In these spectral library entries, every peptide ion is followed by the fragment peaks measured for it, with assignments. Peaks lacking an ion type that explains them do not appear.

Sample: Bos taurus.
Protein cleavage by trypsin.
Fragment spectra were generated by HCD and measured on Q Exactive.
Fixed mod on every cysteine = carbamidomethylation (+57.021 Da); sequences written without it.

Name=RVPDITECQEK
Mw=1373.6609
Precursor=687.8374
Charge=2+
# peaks
147.113   79 "y1"
256.177   39 "b2"
258.145   27 "y2-H2O"
276.155   28 "y2"
468.258   72 "b4"
564.249   30 "y4"
581.342   34 "b5"
678.828   49 "precursor-H2O^2"
679.325   100 "precursor-NH3^2"
811.432   59 "b7"
907.425   39 "y7"
1071.526   28 "a9"
1099.526   54 "b9"
1119.501   30 "y9"
P(correct): 99%